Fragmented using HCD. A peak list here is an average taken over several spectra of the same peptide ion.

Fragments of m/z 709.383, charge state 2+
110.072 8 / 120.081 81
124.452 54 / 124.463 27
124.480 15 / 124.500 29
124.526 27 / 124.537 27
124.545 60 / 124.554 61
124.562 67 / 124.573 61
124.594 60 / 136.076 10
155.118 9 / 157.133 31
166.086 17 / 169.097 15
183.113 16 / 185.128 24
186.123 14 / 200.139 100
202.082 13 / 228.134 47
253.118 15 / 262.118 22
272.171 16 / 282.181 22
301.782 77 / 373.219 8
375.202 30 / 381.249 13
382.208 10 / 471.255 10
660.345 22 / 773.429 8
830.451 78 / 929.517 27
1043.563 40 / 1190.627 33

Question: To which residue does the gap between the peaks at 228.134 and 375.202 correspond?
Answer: Between the peaks lies a gap of 147.068, matching phenylalanine (F), for which the residue mass is 147.068.

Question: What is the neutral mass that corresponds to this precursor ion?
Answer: A neutral mass of 1416.751 Da follows from (m/z − 1.00728) × 2.

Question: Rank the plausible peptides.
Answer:
- NLFNVGLTWTPR	very strong

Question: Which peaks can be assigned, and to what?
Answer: 120.081 is F immonium; 200.139 is a2; 228.134 is b2; 272.171 is y2; 373.219 is y3; 375.202 is b3; 660.345 is y5; 773.429 is y6; 830.451 is y7; 929.517 is y8; 1043.563 is y9; 1190.627 is y10